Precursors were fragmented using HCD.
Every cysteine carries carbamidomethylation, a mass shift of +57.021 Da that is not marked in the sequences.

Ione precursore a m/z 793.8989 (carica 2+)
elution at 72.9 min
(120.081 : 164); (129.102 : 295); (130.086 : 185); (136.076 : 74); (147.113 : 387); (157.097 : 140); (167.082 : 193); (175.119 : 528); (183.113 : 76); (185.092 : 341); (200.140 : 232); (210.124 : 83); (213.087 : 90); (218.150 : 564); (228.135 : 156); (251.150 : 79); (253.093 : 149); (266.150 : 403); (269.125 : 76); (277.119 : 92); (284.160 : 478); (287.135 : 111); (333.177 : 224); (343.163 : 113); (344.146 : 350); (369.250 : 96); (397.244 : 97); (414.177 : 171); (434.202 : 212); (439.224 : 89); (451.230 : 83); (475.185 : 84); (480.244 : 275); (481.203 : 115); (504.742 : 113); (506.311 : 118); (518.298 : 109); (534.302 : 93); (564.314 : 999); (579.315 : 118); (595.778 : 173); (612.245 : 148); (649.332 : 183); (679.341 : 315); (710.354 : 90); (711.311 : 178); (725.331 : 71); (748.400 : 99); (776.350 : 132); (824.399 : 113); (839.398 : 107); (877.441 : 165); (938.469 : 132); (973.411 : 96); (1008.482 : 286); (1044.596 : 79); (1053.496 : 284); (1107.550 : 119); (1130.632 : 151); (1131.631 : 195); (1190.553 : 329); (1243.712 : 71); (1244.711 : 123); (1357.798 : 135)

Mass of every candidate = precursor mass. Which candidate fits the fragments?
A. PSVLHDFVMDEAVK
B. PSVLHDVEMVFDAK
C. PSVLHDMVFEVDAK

Option B: PSVLHDVEMVFDAK. Matched b and y ions per candidate: 10 for A, 22 for B and 12 for C.

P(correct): 0.99
Ions assigned: y1 at 147.113, y2 at 218.150, y3 at 333.177, y4 at 480.244, y5 at 579.315, y6 at 710.354, y7 at 839.398, y8 at 938.469, y9 at 1053.496, y10 at 1190.553, y10++ at 595.778, b2 at 185.092, b3 at 284.160, b4 at 397.244, b5 at 534.302, b6 at 649.332, b7 at 748.400, b8 at 877.441, b8++ at 439.224, b9 at 1008.482, b9++ at 504.742, b10 at 1107.550, y1-H2O at 129.102, y1-NH3 at 130.086, y2-H2O at 200.140, b2-H2O at 167.082, b3-H2O at 266.150, a2 at 157.097, a4 at 369.250, a5 at 506.311, int LH at 251.150, int HD at 253.093, int DVE at 344.146, int DVEM at 475.185, int HDVE at 481.203, imm(F) at 120.081